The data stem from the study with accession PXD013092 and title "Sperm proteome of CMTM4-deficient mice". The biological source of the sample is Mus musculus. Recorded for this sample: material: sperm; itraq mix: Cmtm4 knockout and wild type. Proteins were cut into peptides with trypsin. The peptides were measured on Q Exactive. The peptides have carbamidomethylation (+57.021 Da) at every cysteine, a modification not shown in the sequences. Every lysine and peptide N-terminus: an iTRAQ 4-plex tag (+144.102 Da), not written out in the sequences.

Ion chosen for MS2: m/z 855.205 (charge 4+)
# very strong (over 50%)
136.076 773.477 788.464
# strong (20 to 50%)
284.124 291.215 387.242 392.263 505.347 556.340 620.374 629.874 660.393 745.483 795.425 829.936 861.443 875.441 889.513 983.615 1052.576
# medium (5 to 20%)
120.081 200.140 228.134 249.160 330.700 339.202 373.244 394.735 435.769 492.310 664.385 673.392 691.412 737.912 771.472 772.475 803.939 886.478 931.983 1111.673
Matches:
1. KENIPLQFSEDCLYLNIYTPADLTK - 99%
Explained intensity: 88% | Bond coverage: 19 of 24 | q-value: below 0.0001 | Protein: Carboxylesterase 1D (Ces1d, Q8VCT4) | Protein positions: 105-129
Annotated peaks:
120.081	immonium F
136.076	immonium Y
200.140	internal NI-CO
228.134	internal NI
284.124	internal PAD
291.215	y1
330.700	b3²⁺
339.202	internal PLQ
387.242	b4²⁺
392.263	y2
394.735	y6²⁺
435.769	b5²⁺
492.310	b6²⁺
505.347	y3
556.340	b7²⁺
620.374	y4
629.874	b8²⁺
660.393	b3
664.385	b9-H2O²⁺
673.392	b9²⁺
691.412	y5
737.912	b10²⁺
745.483	a4
773.477	b4
788.464	y6
795.425	b11²⁺
875.441	b12²⁺
889.513	y7
931.983	b13²⁺
983.615	b6
1052.576	y8
1111.673	b7